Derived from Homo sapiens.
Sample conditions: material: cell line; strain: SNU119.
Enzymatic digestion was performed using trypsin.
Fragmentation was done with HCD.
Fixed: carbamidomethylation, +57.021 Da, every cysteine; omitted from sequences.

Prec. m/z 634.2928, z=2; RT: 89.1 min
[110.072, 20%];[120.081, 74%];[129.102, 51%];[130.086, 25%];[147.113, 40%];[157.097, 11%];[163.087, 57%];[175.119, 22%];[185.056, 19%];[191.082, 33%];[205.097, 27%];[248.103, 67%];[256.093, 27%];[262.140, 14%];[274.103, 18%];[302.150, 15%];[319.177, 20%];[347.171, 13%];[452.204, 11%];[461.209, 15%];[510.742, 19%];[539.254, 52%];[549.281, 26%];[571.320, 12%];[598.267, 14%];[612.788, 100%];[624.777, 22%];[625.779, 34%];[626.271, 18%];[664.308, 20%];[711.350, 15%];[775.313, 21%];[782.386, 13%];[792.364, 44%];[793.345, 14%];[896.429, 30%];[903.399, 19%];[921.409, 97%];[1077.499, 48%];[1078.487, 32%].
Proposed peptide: [Carbamyl]-FGVEQDRMDK
Posterior probability: 0.99
Chemical formula: C52H82N16O19S
Intensity explained: 64%
Source protein: Src substrate cortactin (CTTN, Q14247)
Location: 88-97
Protein's organism: Homo sapiens
Measured neutral mass: 1266.571 Da
Annotation: y7+ at 921.409; F immonium at 120.081; b2+ at 248.103; a1+ at 163.087; y9++ at 539.254; y1-H2O+ at 129.102; y9+ at 1077.499; y6+ at 792.364; y1+ at 147.113; p-NH3++ at 625.779; b1+ at 191.082; y4+ at 549.281; y1-NH3+ at 130.086; y5+ at 664.308; a3+ at 319.177; y7-H2O+ at 903.399; y8++ at 510.742; y7++ at 461.209; y2+ at 262.140; b3+ at 347.171; internal GV at 157.097; y7-H2O++ at 452.204